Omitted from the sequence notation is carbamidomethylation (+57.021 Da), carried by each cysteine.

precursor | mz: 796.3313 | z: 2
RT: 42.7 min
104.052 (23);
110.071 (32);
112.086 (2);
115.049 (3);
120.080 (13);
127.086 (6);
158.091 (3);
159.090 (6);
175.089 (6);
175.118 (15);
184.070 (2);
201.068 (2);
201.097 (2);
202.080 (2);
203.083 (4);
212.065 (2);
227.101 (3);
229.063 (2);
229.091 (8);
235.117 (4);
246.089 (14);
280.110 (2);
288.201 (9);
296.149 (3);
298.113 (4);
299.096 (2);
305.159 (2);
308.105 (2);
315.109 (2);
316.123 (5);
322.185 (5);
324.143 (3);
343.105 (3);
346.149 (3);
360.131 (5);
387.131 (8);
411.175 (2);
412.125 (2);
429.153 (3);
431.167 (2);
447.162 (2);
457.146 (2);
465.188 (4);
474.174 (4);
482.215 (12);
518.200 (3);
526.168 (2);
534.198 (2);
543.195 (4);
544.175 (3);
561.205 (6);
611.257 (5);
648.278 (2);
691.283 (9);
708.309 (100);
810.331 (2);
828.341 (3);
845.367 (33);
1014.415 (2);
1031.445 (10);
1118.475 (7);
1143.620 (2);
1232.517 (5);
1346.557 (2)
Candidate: [Carbamyl]-AMNNSWHPECFR (prob. 99%)
Elemental formula: C67H94N22O20S2; Precursor mass error: +1.5 ppm; Explained intensity: 87%; From protein: LIM and senescent cell antigen-like-containing domain protein 1 (LIMS1, P48059); Taxon: Homo sapiens; Observed mass: 1590.648 Da; Stretches of unproven order: none
Identified fragments: 175.118 (y1) | 322.185 (y2) | 482.215 (y3) | 611.257 (y4) | 708.309 (y5) | 845.367 (y6) | 1031.445 (y7) | 1118.475 (y8) | 1232.517 (y9) | 1346.557 (y10) | 115.049 (b1) | 246.089 (b2) | 360.131 (b3) | 474.174 (b4) | 561.205 (b5) | 158.091 (y1-17) | 305.159 (y2-17) | 465.188 (y3-17) | 691.283 (y5-17) | 828.341 (y6-17) | 1014.415 (y7-17) | 343.105 (b3-17) | 457.146 (b4-17) | 543.195 (b5-18) | 544.175 (b5-17) | 184.070 (internal-NS-18) | 201.097 (internal-NN-28) | 202.080 (internal-NS) | 227.101 (internal-PE) | 229.091 (internal-NN) | 235.117 (internal-HP) | 280.110 (internal-CF-28) | 296.149 (internal-WH-28) | 298.113 (internal-NNS-18) | 308.105 (internal-CF) | 316.123 (internal-NNS) | 324.143 (internal-WH) | 387.131 (internal-PEC) | 411.175 (internal-SWH) | 447.162 (internal-MNNS) | 534.198 (internal-PECF) | 104.052 (imm M) | 110.071 (imm H) | 112.086 (imm R-17) | 120.080 (imm F) | 159.090 (imm W)

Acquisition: In terms of species, the sample is from Homo sapiens. Conditions of this sample: clinical group: histologically normal; time: adult; material: platelets; extract: basic reversed-phase peptide fractionation; method: basic reversed-phase fractionation, LTQ Orbitrap Velos; fraction: 06. The proteins were cleaved with trypsin. The method of fragmentation was HCD.